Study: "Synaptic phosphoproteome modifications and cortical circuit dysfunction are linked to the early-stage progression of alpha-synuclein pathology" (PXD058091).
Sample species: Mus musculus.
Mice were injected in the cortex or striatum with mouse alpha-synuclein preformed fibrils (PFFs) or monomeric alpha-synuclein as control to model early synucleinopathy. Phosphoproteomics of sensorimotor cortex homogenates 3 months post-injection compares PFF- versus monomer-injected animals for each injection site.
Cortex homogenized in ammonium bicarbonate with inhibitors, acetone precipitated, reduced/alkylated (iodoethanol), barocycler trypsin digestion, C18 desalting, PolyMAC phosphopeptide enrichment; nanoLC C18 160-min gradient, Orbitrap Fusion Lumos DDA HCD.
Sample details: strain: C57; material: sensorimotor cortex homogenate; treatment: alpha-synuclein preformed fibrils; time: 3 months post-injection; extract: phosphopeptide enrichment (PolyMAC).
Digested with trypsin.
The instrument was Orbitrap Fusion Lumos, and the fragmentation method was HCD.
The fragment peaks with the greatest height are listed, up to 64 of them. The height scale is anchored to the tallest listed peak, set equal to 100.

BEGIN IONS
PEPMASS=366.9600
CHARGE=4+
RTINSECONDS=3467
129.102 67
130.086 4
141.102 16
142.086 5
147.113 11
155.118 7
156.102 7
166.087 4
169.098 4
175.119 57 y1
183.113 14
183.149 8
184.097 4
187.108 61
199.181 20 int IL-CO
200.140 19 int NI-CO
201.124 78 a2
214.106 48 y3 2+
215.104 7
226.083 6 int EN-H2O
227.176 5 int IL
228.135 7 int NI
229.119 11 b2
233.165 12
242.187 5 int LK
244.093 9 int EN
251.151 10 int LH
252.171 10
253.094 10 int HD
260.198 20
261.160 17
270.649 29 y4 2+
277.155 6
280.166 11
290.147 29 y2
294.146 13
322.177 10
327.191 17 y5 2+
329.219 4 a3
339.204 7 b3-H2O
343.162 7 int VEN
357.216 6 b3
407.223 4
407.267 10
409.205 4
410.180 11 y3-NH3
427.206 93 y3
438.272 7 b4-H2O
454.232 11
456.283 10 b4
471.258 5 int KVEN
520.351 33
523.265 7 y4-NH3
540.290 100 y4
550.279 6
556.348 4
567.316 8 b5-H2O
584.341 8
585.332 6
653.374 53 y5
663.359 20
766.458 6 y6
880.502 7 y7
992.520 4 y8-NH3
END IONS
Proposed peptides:
- DLKVENILLHDR | 99%
Elemental formula: C64H109N19O20
Precursor mass error: +0.9 ppm
Explained intensity: 62%
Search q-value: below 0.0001
Taxon: Mus musculus
Precursor neutral mass: 1463.811 Da
Stretches of unproven order: D1-L2